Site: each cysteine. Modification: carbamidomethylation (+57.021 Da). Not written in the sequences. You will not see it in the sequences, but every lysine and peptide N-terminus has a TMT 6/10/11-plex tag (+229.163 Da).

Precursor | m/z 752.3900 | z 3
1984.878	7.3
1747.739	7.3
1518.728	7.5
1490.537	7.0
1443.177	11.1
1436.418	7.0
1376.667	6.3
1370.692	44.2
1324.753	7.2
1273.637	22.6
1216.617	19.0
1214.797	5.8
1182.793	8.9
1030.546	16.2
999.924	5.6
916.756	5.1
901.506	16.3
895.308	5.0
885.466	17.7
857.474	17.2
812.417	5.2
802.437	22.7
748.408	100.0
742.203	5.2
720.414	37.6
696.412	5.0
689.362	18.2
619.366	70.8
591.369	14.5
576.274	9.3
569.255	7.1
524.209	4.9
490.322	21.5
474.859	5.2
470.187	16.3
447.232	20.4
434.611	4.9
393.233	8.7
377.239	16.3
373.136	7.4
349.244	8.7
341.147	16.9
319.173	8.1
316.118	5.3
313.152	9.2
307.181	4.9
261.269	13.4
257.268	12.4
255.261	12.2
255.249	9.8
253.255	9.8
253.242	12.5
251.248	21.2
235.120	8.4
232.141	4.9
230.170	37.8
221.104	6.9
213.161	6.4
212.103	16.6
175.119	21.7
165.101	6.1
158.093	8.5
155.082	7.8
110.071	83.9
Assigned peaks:
110.07 imm H
155.08 int PG
158.09 y1-NH3
175.12 y1
212.10 int PGG
213.16 int VL
230.17 cleaved tag
232.14 y2
235.12 int HP
319.17 y3
341.15 int PGGE
349.24 a1
373.14 int GGEE
377.24 b1
447.23 y4
470.19 int PGGEE
490.32 b2
569.26 int PGGEEV
576.27 y5
591.37 a3
619.37 b3
689.36 y6
720.41 a4
748.41 b4
802.44 y7
857.47 a5
885.47 b5
901.51 y8
1030.55 y9
1216.62 y11
1273.64 y12
1370.69 y13
Rank 1: FLEEHPGGEEVLLEQSGR
Estimated probability: 99%
Alternatives: -
Mods: only the fixed ones | Formula: C96[13C]4H156N25[15N]O33 | Calculated monoisotopic mass: 2254.1433 Da | Matched intensity: 75% | Observed mass: 2254.148 Da | Residues whose order the peaks leave open: G8-E9

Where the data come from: Source species: Mytilus galloprovincialis. Experimental condition: material: oocytes; multiplexed conditions: seawater control, DMSO 1.5 M, ethylene glycol 1.5 M, each cryoprotectant with flash freezing or monitored slow freezing; fraction: 2. Proteins were subjected to digestion with trypsin. The mass spectrometer was LTQ Orbitrap Elite.